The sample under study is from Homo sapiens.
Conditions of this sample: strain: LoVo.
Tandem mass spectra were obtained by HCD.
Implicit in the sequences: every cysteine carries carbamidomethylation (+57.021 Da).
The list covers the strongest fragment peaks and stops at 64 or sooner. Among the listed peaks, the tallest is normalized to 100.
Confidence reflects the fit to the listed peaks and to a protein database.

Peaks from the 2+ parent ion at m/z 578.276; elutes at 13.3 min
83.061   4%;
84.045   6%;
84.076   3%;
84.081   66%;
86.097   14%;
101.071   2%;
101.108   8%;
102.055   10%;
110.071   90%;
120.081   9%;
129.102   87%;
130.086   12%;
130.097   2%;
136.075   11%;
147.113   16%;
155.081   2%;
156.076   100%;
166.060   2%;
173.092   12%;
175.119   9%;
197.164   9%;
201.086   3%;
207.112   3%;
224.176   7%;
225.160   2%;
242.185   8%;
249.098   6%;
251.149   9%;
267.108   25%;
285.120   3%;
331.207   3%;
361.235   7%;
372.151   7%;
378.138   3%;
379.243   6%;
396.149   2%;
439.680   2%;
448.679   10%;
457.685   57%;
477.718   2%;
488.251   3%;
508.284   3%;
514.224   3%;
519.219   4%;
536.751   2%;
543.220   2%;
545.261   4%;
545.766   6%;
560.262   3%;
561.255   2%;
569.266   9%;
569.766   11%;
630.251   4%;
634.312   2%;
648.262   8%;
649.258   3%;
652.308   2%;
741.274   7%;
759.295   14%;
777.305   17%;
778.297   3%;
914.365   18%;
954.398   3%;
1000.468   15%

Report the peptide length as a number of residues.
The peptide has 9 residues.

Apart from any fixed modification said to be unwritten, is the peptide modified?
No, there is none to report.

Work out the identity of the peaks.
immonium E-H2O (84.045), immonium K-NH3 (84.081), immonium L/I (86.097), a(1) (101.108), immonium E (102.055), immonium H (110.071), immonium F (120.081), y(1) (156.076), b(2)-H2O (224.176), b(2)-NH3 (225.160), b(2) (242.185), IH internal (251.149), y(2)-H2O (267.108), y(2) (285.120), b(3)-H2O (361.235), y(3) (372.151), HEE-H2O internal (378.138), b(3) (379.243), HEE internal (396.149), y(7)-H2O 2+ (448.679), y(7) 2+ (457.685), b(4) (508.284), y(8) 2+ (514.224), y(4) (519.219), HEEF internal (543.220), precursor-H2O 2+ (569.266), precursor-NH3 2+ (569.766), y(5)-H2O (630.251), y(5) (648.262), y(6)-H2O (759.295), y(6) (777.305), y(7) (914.365), b(8) (1000.468)

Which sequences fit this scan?
1) KIHEEFSEH (confident)